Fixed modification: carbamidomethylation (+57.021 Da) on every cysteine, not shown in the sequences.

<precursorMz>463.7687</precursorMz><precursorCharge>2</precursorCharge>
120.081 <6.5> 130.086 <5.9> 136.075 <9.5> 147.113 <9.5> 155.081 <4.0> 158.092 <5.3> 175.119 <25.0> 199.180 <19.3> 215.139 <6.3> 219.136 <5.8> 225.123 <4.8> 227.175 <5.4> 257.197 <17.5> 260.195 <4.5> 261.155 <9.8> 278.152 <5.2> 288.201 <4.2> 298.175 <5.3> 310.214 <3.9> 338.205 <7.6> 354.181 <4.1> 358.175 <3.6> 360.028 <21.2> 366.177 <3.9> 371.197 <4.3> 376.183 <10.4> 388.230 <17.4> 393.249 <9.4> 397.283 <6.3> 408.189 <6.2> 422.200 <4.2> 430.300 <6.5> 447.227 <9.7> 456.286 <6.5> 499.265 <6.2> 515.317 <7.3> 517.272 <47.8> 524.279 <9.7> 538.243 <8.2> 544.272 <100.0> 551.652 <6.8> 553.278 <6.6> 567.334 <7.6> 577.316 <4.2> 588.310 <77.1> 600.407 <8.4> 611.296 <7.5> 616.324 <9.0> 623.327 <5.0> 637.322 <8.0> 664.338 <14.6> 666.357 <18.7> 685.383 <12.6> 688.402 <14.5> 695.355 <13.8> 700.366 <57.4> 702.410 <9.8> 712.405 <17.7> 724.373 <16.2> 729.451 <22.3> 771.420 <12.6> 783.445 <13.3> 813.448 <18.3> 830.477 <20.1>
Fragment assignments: y6 (544.272); y8 (700.366); a2 (199.180); y9 (813.448); y4 (376.183); y3 (261.155); y5 (447.227); y1 (147.113); y1-NH3 (130.086); b2 (227.175); y4-H2O (358.175)
Peptide: LLGVPADGGK
Estimated probability: 99%
Modifications: none; Intensity explained: 29%; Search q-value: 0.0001; Protein match: eIF5Bbm (EIF5Bbp, D5LAU2); Location: 430-439; Order not fixed by the main ion series: G3-V4

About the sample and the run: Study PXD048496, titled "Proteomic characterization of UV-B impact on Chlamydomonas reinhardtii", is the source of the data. Derived from Chlamydomonas reinhardtii. Sample conditions: material: cells, membrane-enriched pellet; treatment: control (UV-B blocked); time: 16 h; medium: High Salt Medium. Digest: trypsin. Instrument: Q Exactive HF.